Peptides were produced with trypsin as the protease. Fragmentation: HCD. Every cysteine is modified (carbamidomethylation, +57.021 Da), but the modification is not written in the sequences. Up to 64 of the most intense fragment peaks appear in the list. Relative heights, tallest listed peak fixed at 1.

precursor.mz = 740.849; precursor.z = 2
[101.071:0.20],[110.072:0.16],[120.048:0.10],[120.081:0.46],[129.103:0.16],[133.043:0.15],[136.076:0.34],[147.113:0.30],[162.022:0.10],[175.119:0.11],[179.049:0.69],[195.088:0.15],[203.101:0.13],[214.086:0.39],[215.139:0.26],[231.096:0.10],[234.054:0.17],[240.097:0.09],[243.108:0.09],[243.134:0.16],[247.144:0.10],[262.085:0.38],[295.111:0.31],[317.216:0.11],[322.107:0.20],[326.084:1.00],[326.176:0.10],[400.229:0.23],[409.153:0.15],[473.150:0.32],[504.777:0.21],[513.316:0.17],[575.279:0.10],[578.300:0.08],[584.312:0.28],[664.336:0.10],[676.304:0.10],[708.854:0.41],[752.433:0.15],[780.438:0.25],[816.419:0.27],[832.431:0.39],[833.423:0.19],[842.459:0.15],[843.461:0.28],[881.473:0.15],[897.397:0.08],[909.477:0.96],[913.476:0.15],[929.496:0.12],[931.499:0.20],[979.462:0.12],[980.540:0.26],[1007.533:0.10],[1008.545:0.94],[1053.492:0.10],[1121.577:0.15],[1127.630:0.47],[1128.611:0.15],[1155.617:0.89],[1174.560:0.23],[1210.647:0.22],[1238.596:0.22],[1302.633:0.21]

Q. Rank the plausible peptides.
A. IEGQRPVEVFM(+15.99)C
Probability: 99%

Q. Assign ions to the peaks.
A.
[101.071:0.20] immonium Q,[110.072:0.16] unknown,[120.048:0.10] unknown,[120.081:0.46] immonium F,[129.103:0.16] unknown,[133.043:0.15] immonium C(cam),[136.076:0.34] unknown,[147.113:0.30] unknown,[162.022:0.10] unknown,[175.119:0.11] unknown,[179.049:0.69] y1,[195.088:0.15] unknown,[203.101:0.13] unknown,[214.086:0.39] unknown,[215.139:0.26] a2,[231.096:0.10] unknown,[234.054:0.17] unknown,[240.097:0.09] unknown,[243.108:0.09] unknown,[243.134:0.16] b2,[247.144:0.10] internal VF,[262.085:0.38] y2-CH4SO,[295.111:0.31] internal FM(+15.99),[317.216:0.11] unknown,[322.107:0.20] unknown,[326.084:1.00] y2,[326.176:0.10] unknown,[400.229:0.23] unknown,[409.153:0.15] y3-CH4SO,[473.150:0.32] y3,[504.777:0.21] b9(2+),[513.316:0.17] unknown,[575.279:0.10] unknown,[578.300:0.08] unknown,[584.312:0.28] b5,[664.336:0.10] b6-NH3,[676.304:0.10] unknown,[708.854:0.41] parent-CH4SO(2+),[752.433:0.15] unknown,[780.438:0.25] b7,[816.419:0.27] unknown,[832.431:0.39] unknown,[833.423:0.19] unknown,[842.459:0.15] unknown,[843.461:0.28] unknown,[881.473:0.15] unknown,[897.397:0.08] y7,[909.477:0.96] b8,[913.476:0.15] unknown,[929.496:0.12] unknown,[931.499:0.20] unknown,[979.462:0.12] unknown,[980.540:0.26] unknown,[1007.533:0.10] unknown,[1008.545:0.94] b9,[1053.492:0.10] y8,[1121.577:0.15] unknown,[1127.630:0.47] unknown,[1128.611:0.15] unknown,[1155.617:0.89] b10,[1174.560:0.23] y10-CH4SO,[1210.647:0.22] unknown,[1238.596:0.22] unknown,[1302.633:0.21] b11

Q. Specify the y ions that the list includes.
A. y1, y2, y3, y7 and y8.

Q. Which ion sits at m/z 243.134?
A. The peak at m/z 243.134 comes from b2, that is, the first 2 residues (IE), charge 1+.

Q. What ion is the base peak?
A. Peak at m/z 326.084, assigned y2: the last 2 residues (MC), charge 1+.